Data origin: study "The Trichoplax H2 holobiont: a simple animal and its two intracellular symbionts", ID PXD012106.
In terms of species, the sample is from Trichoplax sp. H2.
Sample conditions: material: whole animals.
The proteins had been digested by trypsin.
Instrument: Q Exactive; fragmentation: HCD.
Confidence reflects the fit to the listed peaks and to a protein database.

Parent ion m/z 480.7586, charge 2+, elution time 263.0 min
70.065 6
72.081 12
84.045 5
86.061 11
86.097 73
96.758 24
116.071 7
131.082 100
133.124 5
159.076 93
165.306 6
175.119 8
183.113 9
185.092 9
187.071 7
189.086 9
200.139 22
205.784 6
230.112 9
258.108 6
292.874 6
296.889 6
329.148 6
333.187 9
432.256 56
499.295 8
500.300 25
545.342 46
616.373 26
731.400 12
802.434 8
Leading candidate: SAADAIVSAR, probability 99%
Modifications: none | Elemental formula: C39H69N13O15 | Monoisotopic mass: 959.5036 Da | Cleavages seen: 7 of 9 | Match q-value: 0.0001 | Protein: dihydropyrimidinase (TRIADDRAFT_63495, B3RL36) | Neutral mass: 959.503 Da
Peak labels: a2 (131.082), b2 (159.076), L/I immonium (86.097), y4 (432.256), y5 (545.342), y6 (616.373), y7 (731.400), V immonium (72.081), y3 (333.187), b3 (230.112), y1 (175.119), y8 (802.434), int AD (187.071), int AAD (258.108)